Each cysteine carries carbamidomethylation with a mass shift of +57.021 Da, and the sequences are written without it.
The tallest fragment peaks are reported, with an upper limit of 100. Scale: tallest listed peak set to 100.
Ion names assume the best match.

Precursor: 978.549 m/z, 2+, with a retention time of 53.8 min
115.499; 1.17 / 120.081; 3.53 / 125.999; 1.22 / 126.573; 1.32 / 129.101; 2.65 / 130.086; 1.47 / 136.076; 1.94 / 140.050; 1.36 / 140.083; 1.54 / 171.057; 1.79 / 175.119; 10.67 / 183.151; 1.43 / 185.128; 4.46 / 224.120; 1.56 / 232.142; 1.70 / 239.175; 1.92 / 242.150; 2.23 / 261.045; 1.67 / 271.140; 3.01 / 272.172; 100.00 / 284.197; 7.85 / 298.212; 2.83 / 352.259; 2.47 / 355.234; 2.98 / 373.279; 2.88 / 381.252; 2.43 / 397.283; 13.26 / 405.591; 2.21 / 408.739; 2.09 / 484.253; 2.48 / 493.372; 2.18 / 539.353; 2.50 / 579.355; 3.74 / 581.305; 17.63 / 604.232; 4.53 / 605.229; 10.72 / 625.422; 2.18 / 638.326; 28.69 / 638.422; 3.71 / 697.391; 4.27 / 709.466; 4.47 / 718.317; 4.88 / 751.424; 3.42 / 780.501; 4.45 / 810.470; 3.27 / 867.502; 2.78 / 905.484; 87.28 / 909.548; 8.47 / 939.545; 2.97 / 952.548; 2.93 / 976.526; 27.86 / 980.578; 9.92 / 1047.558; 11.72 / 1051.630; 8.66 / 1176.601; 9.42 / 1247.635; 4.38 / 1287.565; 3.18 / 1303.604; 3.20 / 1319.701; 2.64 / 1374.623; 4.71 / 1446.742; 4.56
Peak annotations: {"y1": 175.119, "b2": 185.128, "int LQ": 242.150, "int QAA": 271.140, "y2": 272.172, "b3": 284.197, "int LLQ": 355.234, "b4": 397.283, "y4": 484.253, "y5": 581.305, "y6": 638.326, "b6": 638.422, "b7": 709.466, "b8": 780.501, "y9": 905.484, "b9": 909.548, "y10": 976.526, "b10": 980.578, "y11": 1047.558, "b11": 1051.630, "y12": 1176.601, "y13": 1247.635, "y15": 1446.742}
Peptide candidates:
1) LAVLLQAAEAAPGLGPPDPR (high)
Molecular formula: C88H146N24O26
Calculated mass: 1955.0840 Da
Intensity explained: 78%
Bond coverage: 15 of 19
Protein match: Membrane protein FAM174A (FAM174A, Q8TBP5)
Position in protein: 30-49
Species: Homo sapiens
Observed mass: 1955.083 Da
Order not fixed by the main ion series: L1-A2, P12-L14, P17-D18

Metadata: This one is from Homo sapiens. Precursors were fragmented using HCD.